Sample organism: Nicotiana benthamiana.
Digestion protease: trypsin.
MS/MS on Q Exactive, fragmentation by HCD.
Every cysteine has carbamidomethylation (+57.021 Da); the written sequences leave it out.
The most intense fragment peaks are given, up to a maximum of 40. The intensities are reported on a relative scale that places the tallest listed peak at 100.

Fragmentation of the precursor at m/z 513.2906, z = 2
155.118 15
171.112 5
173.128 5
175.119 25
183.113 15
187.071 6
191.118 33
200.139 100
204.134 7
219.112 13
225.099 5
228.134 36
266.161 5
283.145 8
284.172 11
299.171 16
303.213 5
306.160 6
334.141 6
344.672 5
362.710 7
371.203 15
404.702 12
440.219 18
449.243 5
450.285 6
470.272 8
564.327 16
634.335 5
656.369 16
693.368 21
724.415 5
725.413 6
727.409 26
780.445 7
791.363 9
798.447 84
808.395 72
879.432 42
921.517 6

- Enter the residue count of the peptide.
  10 residues.

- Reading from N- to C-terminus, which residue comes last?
  That is lysine (K).

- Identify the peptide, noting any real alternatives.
  NIAASVVSHK - confident

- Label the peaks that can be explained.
  a(2) = 200.14 | int(SH) = 225.10 | b(2) = 228.13 | y(2)-H2O = 266.16 | y(2) = 284.17 | b(3) = 299.17 | y(3) = 371.20 | y(4) = 470.27 | y(6) = 656.37 | y(7) = 727.41 | y(8) = 798.45
Probable second peptide in the scan: FADENFKR (2+), giving y(1) = 175.12 | b(2) = 219.11 | y(2) = 303.21 | b(3) = 334.14 | y(3) = 450.29 | y(4) = 564.33 | y(5) = 693.37 | y(6) = 808.40 | y(7) = 879.43